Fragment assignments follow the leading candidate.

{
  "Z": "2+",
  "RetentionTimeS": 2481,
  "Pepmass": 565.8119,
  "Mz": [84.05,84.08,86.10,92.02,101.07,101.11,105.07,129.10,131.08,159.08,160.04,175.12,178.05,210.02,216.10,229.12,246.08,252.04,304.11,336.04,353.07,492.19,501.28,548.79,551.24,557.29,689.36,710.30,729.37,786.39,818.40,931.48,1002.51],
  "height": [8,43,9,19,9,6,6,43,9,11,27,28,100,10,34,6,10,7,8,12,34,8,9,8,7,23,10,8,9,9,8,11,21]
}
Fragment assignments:
ion	m/z
Imm-E-H2O	84.05
Imm-K-NH3	84.08
Imm-L/I	86.10
a1	101.11
y1	175.12
b5	557.29
y7	689.36
y8	818.40
y9	931.48
y10	1002.51
Best hit: KALEDAGATVR (firm, 99%)
Modified residues: none; Chemical formula: C47H83N15O17; Mass error: +0.1 ppm; Share of listed intensity explained: 29%; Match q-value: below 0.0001; From protein: Protease PfpI (pfpI, Q9I6D8); Neutral mass: 1129.609 Da; Residues the ladder does not order: A6-V10

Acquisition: In terms of species, the sample is from Pseudomonas aeruginosa PAO1. Digest: trypsin. Acquired on Q Exactive.